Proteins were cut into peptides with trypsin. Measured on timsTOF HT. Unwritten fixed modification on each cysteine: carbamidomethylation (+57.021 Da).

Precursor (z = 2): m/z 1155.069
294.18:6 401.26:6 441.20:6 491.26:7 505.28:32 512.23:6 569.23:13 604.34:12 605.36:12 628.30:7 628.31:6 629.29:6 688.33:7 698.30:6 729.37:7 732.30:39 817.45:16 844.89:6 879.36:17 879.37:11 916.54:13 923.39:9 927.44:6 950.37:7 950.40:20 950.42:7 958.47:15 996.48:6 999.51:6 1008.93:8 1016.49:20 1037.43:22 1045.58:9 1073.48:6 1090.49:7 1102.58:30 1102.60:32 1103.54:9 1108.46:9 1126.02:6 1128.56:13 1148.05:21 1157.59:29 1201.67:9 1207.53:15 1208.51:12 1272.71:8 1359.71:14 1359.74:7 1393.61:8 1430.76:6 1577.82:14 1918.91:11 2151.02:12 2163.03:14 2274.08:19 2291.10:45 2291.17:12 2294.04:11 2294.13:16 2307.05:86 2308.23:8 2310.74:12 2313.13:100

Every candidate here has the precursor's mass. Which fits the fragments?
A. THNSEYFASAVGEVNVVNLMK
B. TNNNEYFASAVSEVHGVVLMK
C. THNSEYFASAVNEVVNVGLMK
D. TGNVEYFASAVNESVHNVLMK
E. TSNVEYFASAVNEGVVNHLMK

Which one? A, THNSEYFASAVGEVNVVNLMK. Matching the b and y ions to the spectrum gives 22 for A, 3 for B, 16 for C, 5 for D and 3 for E.

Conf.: 99%
Identified fragments: {"b6": 732.30, "y4": 505.28, "y10": 1102.60, "b9": 1037.43, "b8": 950.40, "b19++": 1016.49, "b7": 879.36, "y7": 817.45, "b11": 1207.53, "y15": 1577.82, "b20": 2163.03, "b5": 569.23, "y8": 916.54, "y5": 604.34, "b18": 1918.91, "y9": 1045.58, "b10": 1108.46, "y11": 1201.67, "y12": 1272.71, "b13": 1393.61, "y13": 1359.74, "y14": 1430.76, "b16-NH3++": 844.89, "b20-NH3++": 1073.48}